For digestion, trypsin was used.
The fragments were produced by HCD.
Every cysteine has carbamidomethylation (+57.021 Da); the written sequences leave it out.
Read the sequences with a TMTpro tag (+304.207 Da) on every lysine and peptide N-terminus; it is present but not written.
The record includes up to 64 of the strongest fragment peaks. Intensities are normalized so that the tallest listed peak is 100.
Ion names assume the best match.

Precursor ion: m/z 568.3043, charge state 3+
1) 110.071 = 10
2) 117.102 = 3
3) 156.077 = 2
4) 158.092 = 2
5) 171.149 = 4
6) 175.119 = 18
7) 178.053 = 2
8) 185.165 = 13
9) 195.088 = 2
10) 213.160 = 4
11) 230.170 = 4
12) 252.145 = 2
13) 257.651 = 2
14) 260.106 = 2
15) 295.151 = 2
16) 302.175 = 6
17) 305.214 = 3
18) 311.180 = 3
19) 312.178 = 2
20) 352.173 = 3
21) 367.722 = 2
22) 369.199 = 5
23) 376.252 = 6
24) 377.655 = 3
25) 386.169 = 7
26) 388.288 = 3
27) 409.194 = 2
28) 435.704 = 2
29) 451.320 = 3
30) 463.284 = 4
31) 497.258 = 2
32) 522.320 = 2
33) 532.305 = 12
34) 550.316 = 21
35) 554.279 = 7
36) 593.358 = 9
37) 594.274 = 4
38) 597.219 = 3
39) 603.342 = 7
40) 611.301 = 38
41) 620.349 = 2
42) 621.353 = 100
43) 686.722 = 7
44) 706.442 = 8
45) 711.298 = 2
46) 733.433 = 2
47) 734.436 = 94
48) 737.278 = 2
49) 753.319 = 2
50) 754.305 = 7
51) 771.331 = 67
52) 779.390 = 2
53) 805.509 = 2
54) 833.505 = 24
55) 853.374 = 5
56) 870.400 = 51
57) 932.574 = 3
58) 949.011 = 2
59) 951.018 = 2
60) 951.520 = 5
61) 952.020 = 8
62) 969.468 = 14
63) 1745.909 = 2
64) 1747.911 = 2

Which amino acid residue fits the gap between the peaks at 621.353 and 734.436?
With a residue mass of 113.084, leucine or isoleucine (L/I) matches the gap of 113.083.

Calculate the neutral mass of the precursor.
M = (m/z − 1.00728) × 3 = 1701.891 Da.

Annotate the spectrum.
621.35 -> b_4; 734.44 -> b_5; 771.33 -> y_7; 870.40 -> y_8; 611.30 -> y_6; 833.51 -> b_6; 550.32 -> b_3; 175.12 -> y_1; 969.47 -> y_9; 185.17 -> internal-LV-CO; 532.31 -> b_3-H2O; 110.07 -> Imm-H; 593.36 -> a_4; 706.44 -> a_5; 754.31 -> y_7-NH3; 386.17 -> y_7^2; 603.34 -> b_4-H2O; 554.28 -> y_5; 376.25 -> b_1; 369.20 -> y_3; 853.37 -> y_8-NH3; 463.28 -> b_2; 213.16 -> internal-LV; 594.27 -> y_6-NH3; 305.21 -> intact tag; 352.17 -> y_3-NH3; 932.57 -> b_7; 377.66 -> y_7-NH3^2; 312.18 -> y_2; 805.51 -> a_6; 295.15 -> y_2-NH3; 195.09 -> internal-GH; 158.09 -> y_1-NH3; 435.70 -> y_8^2; 260.11 -> internal-VC; 497.26 -> y_4; 522.32 -> a_3

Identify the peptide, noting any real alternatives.
ASSALVVCGGQGHR - secure

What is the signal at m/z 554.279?
The peak at m/z 554.279 is y_5: the last 5 residues (GQGHR), charge 1+.

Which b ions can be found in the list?
b1, b2, b3, b4, b5, b6 and b7.

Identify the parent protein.
Rho guanine nucleotide exchange factor 10 (Arhgef10, Q8C033, Mus musculus), residues 1304 to 1317.

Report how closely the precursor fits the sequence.
Theoretical m/z 568.3041; mass error +0.3 ppm.